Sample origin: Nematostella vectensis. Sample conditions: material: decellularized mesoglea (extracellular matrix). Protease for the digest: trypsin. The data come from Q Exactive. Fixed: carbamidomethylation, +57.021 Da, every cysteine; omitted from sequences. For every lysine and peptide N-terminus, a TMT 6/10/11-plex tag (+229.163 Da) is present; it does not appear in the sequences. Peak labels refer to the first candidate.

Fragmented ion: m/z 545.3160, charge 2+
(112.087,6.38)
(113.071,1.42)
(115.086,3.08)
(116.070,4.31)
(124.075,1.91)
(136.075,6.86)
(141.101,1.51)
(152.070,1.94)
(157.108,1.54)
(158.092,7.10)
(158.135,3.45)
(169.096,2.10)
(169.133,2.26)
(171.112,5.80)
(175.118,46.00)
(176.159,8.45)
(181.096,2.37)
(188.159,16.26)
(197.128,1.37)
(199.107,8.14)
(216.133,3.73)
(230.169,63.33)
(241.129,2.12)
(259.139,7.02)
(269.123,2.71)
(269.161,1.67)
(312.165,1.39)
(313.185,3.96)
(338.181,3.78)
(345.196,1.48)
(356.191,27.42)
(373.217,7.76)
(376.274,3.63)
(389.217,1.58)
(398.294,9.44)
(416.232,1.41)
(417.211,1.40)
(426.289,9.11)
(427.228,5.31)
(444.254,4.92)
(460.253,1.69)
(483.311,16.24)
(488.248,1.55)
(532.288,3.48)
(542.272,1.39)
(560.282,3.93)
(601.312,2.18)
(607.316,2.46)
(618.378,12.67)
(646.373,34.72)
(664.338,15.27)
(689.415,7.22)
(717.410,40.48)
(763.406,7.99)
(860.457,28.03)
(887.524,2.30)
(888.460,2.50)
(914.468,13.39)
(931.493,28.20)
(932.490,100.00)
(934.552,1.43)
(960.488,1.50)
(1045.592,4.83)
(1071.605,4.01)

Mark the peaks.
y_1 +R 175.12
y_3 +PT 373.22
y_4 +A 444.25
y_5 +Y 607.32
y_6 +G 664.34
y_7 +V 763.41
b_2 +PV 426.29
b_3 +G 483.31
b_4 +Y 646.37
b_5 +A 717.41
y_1-H2O 157.11
y_1-NH3 158.09
y_2-NH3 259.14
y_3-NH3 356.19
y_4-NH3 427.23
a_2 398.29
a_4 618.38
a_5 689.42
imm(R-NH3) 112.09
imm(Y) 136.08
intact tag 230.17

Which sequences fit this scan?
PVGYAPTR [almost certain, 99%]